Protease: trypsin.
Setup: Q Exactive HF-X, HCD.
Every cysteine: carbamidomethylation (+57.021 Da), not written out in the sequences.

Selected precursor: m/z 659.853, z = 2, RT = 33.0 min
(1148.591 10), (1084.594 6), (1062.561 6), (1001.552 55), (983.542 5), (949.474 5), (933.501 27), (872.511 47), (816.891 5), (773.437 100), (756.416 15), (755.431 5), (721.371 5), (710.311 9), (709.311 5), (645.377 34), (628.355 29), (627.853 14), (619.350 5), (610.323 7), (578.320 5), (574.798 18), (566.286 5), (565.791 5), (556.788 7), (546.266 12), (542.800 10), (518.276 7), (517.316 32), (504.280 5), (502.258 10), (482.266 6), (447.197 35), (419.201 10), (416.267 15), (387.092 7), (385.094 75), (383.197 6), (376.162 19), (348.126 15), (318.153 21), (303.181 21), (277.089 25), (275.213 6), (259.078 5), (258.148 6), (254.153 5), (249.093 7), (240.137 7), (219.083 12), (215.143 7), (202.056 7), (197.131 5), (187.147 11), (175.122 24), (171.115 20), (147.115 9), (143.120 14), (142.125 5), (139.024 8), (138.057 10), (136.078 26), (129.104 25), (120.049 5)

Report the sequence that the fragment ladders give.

Precursor at m/z 659.853 and 2+, hence neutral mass 1317.691 Da.

Beginning at water plus a proton (19.018), read the y ions from the C-terminus:
y1 175.122: +156.104 = R
y2 303.181: +128.059 = Q
y3 416.267: +113.086 = L/I
y4 517.316: +101.049 = T
y5 645.377: +128.061 = Q
y6 773.437: +128.060 = Q
y7 872.511: +99.074 = V
y8 1001.552: +129.041 = E
y9 1148.591: +147.039 = M(+15.99)
MH+ exceeds the last y ion by 170.11, corresponding to possibly A + V, or G + L/I

b series, reading in from the N-terminus, initial value a proton (1.007):
b2 171.115: +170.108 = possibly A + V, or G + L/I
b3 318.153: +147.038 = M(+15.99)
b4 447.197: +129.044 = E
b5 546.266: +99.069 = V

Together the steps give <gap 170.108>M(+15.99)EVQQTLQR, with each open stretch written as its mass. L stands for leucine or isoleucine, which have the same mass.

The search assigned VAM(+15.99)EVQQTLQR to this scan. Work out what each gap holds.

170.108 Da is VA, whose residues add up to 170.106.
Calculated mass 1317.671 Da; observed 1317.691 Da.

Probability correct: 99%
Ion assignments:
773.437: y6
1001.552: y8
872.511: y7
447.197: b4
645.377: y5
517.316: y4
628.355: y5-NH3
277.089: int(M(+15.99)E)
175.122: y1
318.153: b3
303.181: y2
171.115: b2
376.162: int(M(+15.99)EV)
574.798: y9++
756.416: y6-NH3
416.267: y3
348.126: int(AM(+15.99)E)
627.853: precursor-CH4SO++
143.120: a2
546.266: b5
219.083: int(AM(+15.99))
187.147: int(TL-CO)
542.800: y9-CH4SO++
419.201: a4
1148.591: y9
249.093: int(M(+15.99)E-CO)
215.143: int(TL)
610.323: y10++
482.266: b5-CH4SO
1084.594: y9-CH4SO
383.197: b4-CH4SO
566.286: y9-NH3++
254.153: b3-CH4SO
197.131: int(TL-H2O)
755.431: y6-H2O
259.078: int(M(+15.99)E-H2O)
983.542: y8-H2O
578.320: y10-CH4SO++
565.791: y9-H2O++